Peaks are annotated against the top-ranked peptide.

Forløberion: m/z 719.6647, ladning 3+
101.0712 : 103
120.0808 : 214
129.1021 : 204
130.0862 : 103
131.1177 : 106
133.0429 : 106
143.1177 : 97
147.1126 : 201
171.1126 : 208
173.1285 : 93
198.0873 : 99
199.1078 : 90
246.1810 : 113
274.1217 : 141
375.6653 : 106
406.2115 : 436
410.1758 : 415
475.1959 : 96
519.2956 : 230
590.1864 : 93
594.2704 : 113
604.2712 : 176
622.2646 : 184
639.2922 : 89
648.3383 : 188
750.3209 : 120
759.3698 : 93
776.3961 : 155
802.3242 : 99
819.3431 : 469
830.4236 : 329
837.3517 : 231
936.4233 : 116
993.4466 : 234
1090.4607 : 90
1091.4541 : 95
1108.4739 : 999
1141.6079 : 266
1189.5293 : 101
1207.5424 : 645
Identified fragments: 147.1126 y1 | 246.1810 y2 | 406.2115 y3 | 519.2956 y4 | 648.3383 y5 | 776.3961 y6 | 936.4233 y7 | 993.4466 y8 | 1108.4739 y9 | 1207.5424 y10 | 604.2712 y10++ | 274.1217 b2 | 475.1959 b5 | 622.2646 b6 | 750.3209 b7 | 837.3517 b8 | 129.1021 y1-H2O | 130.0862 y1-NH3 | 759.3698 y6-NH3 | 1090.4607 y9-H2O | 1091.4541 y9-NH3 | 1189.5293 y10-H2O | 819.3431 b8-H2O | 594.2704 a6 | 101.0712 imm Q | 120.0808 imm F | 133.0429 imm C(cam)
Likeliest peptide: LC(cam)GSGFQSIVN(deam)GC(cam)QEIC(cam)VK
Estimated confidence: 0.99
Share of listed intensity explained: 74%
Cleavages seen: 15 of 18
Species: Homo sapiens
Residues the ladder does not order: L1-C2, G3-G5

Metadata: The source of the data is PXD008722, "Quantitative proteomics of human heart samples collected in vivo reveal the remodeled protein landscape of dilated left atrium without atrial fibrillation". Organism: Homo sapiens. Deep label-free proteomics of cardiac biopsies taken during mitral valve surgery from patients with mitral valve regurgitation and dilated left atrium but no atrial fibrillation, comparing right atrium, left atrium and left ventricle. These runs cover only right atrial biopsies from three individuals, each pre-fractionated into 12 high-pH fractions. Experimental condition: material: right atrium biopsy; clinical group: mitral valve regurgitation; fraction: 4. Digestion enzyme: trypsin. Instrument = Q Exactive; fragmentation = HCD.